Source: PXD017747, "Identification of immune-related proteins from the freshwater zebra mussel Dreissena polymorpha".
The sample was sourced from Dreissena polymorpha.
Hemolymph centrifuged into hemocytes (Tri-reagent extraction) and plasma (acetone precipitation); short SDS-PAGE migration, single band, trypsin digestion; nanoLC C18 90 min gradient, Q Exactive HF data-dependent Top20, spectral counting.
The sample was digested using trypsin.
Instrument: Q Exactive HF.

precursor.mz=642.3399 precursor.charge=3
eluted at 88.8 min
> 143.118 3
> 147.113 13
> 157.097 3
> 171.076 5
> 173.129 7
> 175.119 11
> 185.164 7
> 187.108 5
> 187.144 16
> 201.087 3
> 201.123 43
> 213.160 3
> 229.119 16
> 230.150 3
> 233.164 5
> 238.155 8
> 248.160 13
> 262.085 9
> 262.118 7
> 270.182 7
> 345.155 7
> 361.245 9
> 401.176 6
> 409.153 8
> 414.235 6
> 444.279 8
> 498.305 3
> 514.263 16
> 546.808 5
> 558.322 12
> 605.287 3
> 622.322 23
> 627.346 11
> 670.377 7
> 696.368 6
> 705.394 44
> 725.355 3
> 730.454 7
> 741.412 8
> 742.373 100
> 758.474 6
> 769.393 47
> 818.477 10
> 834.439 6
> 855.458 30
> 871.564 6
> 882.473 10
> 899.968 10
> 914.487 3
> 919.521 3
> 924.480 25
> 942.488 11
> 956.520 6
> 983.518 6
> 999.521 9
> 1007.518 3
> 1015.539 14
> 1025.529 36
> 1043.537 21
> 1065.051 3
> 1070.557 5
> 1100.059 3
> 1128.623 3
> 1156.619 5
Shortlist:
* DLIREDISTLFNM(ox)LTK 0.99
Monoisotopic mass: 1923.9976 Da
Mass error: +0.2 ppm
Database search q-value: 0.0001
From protein: Fibrinogen C-terminal domain-containing protein (DPMN_145830, A0A9D4IXW7)
Residues: 43-58
Measured neutral mass: 1923.998 Da
Labelled peaks: 147.11 y1 | 201.12 a2 | 229.12 b2 | 230.15 y2-H2O | 248.16 y2 | 262.09 NM(ox) internal | 262.12 FN internal | 361.25 y3 | 401.18 RED internal | 409.15 FNM(ox) internal | 444.28 y4-CH4SO | 498.31 b4 | 514.26 IRED internal | 558.32 y5-CH4SO | 622.32 y5 | 627.35 b5 | 705.39 y6-CH4SO | 742.37 b6 | 769.39 y6 | 818.48 y7-CH4SO | 855.46 b7 | 882.47 y7 | 919.52 y8-CH4SO | 924.48 b8-H2O | 942.49 b8 | 983.52 y8 | 1015.54 a9 | 1025.53 b9-H2O | 1043.54 b9 | 1070.56 y9 | 1128.62 a10 | 1156.62 b10